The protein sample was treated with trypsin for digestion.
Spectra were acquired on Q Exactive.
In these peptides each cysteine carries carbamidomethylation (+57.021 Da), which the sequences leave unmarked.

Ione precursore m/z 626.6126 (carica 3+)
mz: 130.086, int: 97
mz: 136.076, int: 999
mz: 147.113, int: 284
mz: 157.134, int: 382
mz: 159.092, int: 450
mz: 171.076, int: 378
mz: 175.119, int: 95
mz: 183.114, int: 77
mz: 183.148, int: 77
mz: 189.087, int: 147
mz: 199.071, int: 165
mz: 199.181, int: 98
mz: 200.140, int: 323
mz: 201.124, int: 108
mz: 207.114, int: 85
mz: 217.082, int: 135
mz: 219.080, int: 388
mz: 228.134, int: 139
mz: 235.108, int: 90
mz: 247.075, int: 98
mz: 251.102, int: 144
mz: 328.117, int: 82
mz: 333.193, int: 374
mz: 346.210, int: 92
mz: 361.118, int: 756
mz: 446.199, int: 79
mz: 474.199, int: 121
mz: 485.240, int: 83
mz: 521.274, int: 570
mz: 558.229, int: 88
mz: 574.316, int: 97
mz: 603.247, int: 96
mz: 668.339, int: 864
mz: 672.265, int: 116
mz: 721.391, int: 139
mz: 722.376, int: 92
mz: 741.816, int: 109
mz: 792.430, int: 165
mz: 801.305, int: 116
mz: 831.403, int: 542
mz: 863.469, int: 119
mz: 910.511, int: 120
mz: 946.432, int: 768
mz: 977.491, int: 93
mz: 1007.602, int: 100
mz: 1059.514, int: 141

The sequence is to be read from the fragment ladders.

Neutral precursor mass: 1876.816 Da, from m/z 626.6126 at charge 3+.

y ions, from the C-terminus, starting at water plus a proton (19.018):
y1 147.113: +128.095 = K
y2 333.193: +186.080 = W
y4 521.274: +188.081 = a gap that may be G + M, or S + T (this step gives no order)
y5 668.339: +147.065 = F
y6 831.403: +163.064 = Y
y7 946.432: +115.029 = D
y8 1059.514: +113.082 = L/I
Subtract the last y ion from the whole peptide (MH+): 818.31 = an unread stretch

b fragments, read from the N-terminus, starting with one proton (1.007):
b2 247.075: +246.068 = a gap that may be D + M (this step gives no order)
b3 361.118: +114.043 = N
b4 474.199: +113.081 = L/I
b5 603.247: +129.048 = E

Given the precursor mass, the b ion at 603.247 and the y ion at 1059.514 break bonds that are 216.07 apart: a gap that may be D + T, or E + S (this step gives no order)

Partial sequence: [gap 246.068]NLE[gap 216.07]LDYF[gap 188.081]WK. L = Leu or Ile.

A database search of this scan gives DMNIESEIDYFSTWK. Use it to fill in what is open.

246.068 = DM (calculated 246.067)
216.07 = SE (calculated 216.075)
188.081 = ST (calculated 188.080)
Its calculated mass is 1876.819 Da, and the precursor gives 1876.816.

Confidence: 0.99
Peak labels: 136.076 = Imm-Y, 668.339 = y5, 946.432 = y7, 361.118 = b3, 521.274 = y4, 831.403 = y6, 159.092 = Imm-W, 219.080 = a2, 171.076 = int ST-H2O, 333.193 = y2, 200.140 = int NI-CO, 147.113 = y1, 199.071 = int ES-H2O, 189.087 = int ST, 1059.514 = y8, 228.134 = int NI, 217.082 = int ES, 474.199 = b4, 672.265 = b6-H2O, 801.305 = b7-H2O, 247.075 = b2, 130.086 = y1-NH3, 603.247 = b5, 235.108 = int FS, 207.114 = int FS-CO